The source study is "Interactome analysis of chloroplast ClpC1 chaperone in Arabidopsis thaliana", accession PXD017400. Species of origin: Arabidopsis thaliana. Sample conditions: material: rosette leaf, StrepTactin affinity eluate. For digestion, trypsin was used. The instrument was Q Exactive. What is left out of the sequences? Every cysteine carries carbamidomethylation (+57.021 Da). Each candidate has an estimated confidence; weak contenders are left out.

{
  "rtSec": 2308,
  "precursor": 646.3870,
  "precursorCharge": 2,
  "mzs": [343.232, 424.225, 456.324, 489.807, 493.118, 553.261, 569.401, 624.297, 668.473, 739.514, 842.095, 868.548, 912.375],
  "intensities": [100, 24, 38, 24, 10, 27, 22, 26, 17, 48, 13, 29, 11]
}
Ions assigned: 343.232: y3; 456.324: y4; 569.401: y5; 668.473: y6; 739.514: y7; 868.548: y8; 424.225: b4; 553.261: b5; 624.297: b6; 489.807: y9-H2O 2+
Candidate: [-17.0265]-QALQEAVILPVK - 99%
Formula: C60H102N14O17 | Precursor mass error: +3.6 ppm | Bond coverage: 6 of 11 | Protein match: Protein SUPPRESSOR OF K(+) TRANSPORT GROWTH DEFECT 1 (SKD1, Q9ZNT0) | Organism: Arabidopsis thaliana